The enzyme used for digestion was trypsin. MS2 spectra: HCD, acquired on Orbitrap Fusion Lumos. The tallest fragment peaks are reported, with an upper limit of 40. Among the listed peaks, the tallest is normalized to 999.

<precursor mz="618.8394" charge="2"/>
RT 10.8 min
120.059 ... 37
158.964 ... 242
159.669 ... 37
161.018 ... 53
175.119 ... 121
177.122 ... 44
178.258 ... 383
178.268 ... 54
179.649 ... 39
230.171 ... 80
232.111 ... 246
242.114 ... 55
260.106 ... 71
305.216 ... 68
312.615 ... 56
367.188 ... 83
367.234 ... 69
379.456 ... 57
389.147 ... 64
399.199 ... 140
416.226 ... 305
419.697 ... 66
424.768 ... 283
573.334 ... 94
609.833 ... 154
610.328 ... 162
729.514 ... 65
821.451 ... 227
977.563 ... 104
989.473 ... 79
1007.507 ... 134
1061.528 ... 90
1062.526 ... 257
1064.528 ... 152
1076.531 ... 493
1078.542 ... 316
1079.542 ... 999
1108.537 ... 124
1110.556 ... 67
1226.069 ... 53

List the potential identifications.
* C[Carbamidomethyl]VEK[TMTpro]PGSR (95%)

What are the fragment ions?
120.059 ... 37 ?
158.964 ... 242 ?
159.669 ... 37 ?
161.018 ... 53 ?
175.119 ... 121 y1+
177.122 ... 44 ?
178.258 ... 383 ?
178.268 ... 54 ?
179.649 ... 39 ?
230.171 ... 80 ?
232.111 ... 246 a2+
242.114 ... 55 int PGS
260.106 ... 71 b2+
305.216 ... 68 tag ion
312.615 ... 56 ?
367.188 ... 83 ?
367.234 ... 69 ?
379.456 ... 57 ?
389.147 ... 64 b3+
399.199 ... 140 y4-NH3+
416.226 ... 305 y4+
419.697 ... 66 ?
424.768 ... 283 y5++
573.334 ... 94 ?
609.833 ... 154 precursor-H2O++
610.328 ... 162 precursor-NH3++
729.514 ... 65 ?
821.451 ... 227 b4+
977.563 ... 104 y6+
989.473 ... 79 ?
1007.507 ... 134 ?
1061.528 ... 90 ?
1062.526 ... 257 ?
1064.528 ... 152 ?
1076.531 ... 493 ?
1078.542 ... 316 ?
1079.542 ... 999 ?
1108.537 ... 124 ?
1110.556 ... 67 ?
1226.069 ... 53 ?

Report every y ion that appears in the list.
y1, y4, y5 and y6.

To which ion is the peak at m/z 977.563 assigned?
m/z 977.563, ion y6+, the last 6 residues (EKPGSR), charge 1+.